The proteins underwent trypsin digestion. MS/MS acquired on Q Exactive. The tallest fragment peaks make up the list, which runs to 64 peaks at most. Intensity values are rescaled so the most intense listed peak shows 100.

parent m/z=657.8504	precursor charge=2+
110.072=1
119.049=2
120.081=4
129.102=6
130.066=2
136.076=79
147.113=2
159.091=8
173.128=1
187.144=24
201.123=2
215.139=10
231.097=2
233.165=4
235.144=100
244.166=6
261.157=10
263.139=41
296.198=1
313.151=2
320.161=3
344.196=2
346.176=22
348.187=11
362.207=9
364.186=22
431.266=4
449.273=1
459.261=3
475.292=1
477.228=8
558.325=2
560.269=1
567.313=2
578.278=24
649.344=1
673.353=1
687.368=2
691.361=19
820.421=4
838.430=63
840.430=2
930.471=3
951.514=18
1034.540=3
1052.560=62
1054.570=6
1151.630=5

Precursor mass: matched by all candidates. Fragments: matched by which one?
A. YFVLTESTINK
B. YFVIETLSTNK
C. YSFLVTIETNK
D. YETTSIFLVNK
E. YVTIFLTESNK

(E)
Counting the matched b and y ions gives 6 for A, 4 for B, 5 for C, 3 for D and 12 for E.

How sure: 99%
Assigned peaks: y1 +K at 147.113, y2 +N at 261.157, y3 +S at 348.187, y4 +E at 477.228, y5 +T at 578.278, y6 +L at 691.361, y7 +F at 838.430, y8 +I at 951.514, y9 +T at 1052.560, y10 +V at 1151.630, b2 +YV at 263.139, b3 +T at 364.186, y1-H2O at 129.102, y5-H2O at 560.269, y6-H2O at 673.353, y7-H2O at 820.421, y10-H2O++ at 567.313, b3-H2O at 346.176, b4-H2O at 459.261, a2 at 235.144, internal VT-CO at 173.128, internal TI-CO at 187.144, internal VT at 201.123, internal TI at 215.139, internal TE at 231.097, internal TIF-H2O at 344.196, internal TIF at 362.207, internal TIFL at 475.292, F immonium at 120.081, Y immonium at 136.076